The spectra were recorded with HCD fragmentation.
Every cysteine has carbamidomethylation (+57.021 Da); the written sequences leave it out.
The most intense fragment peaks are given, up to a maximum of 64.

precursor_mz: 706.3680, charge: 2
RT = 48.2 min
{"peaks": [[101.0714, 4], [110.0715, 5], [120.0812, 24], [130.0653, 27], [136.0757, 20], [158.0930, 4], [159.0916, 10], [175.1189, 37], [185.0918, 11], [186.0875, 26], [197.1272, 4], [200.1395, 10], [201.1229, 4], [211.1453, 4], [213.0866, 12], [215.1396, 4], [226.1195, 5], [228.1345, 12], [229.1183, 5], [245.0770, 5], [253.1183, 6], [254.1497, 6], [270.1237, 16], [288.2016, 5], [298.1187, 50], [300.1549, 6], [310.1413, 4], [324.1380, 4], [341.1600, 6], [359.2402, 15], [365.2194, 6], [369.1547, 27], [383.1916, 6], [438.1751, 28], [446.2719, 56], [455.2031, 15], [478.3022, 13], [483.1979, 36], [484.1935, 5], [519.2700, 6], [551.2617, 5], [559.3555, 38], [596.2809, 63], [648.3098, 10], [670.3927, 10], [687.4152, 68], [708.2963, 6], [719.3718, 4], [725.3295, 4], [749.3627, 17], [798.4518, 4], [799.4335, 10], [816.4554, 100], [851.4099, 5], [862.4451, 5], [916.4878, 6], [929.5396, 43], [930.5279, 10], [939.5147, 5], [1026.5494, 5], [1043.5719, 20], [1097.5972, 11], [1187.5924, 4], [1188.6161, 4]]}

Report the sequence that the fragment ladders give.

Since the precursor at m/z 706.3680 has charge 2+, its neutral mass is 1410.721 Da.

y series from the C-terminal end, starting value H2O + H+ (19.018):
y1 175.1189: +156.1011 = R
y2 288.2016: +113.0827 = L/I
y3 359.2402: +71.0386 = A
y4 446.2719: +87.0317 = S
y5 559.3555: +113.0836 = L/I
y6 687.4152: +128.0597 = Q
y7 816.4554: +129.0402 = E
y8 929.5396: +113.0842 = L/I
The whole peptide (MH+) lies 482.19 above the last y ion, matching a gap that this step does not resolve

b-ion ladder, read starting at the N-terminus, from a single proton (1.007):
b? 298.1187: +297.1114 = a gap that this step does not resolve
b? 369.1547: +71.0360 = A
b? 483.1979: +114.0432 = N
b? 596.2809: +113.0830 = L/I
b? 725.3295: +129.0486 = E

That gives {297.1114}ANLEQLSALR; these steps do not settle the rest. L is written for L/I.

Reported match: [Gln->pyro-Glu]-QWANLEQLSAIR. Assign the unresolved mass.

- [Gln->pyro-Glu]-QW: calculated 297.111, observed 297.1114
Peptide mass: 1410.726 Da (calculated).

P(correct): 99%
Fragment annotation:
ion	m/z
y1	175.1189
y2	288.2016
y3	359.2402
y4	446.2719
y5	559.3555
y6	687.4152
y7	816.4554
y8	929.5396
b2	298.1187
b3	369.1547
b4	483.1979
b5	596.2809
b6	725.3295
y1-NH3	158.0930
y6-NH3	670.3927
y7-H2O	798.4518
y7-NH3	799.4335
y9-NH3	1026.5494
y10-NH3	1097.5972
b6-NH3	708.2963
a2	270.1237
a3	341.1600
a4	455.2031
int(AN)	186.0875
int(NL-CO)	200.1395
int(LS)	201.1229
int(NL)	228.1345
imm Q	101.0714
imm W	159.0916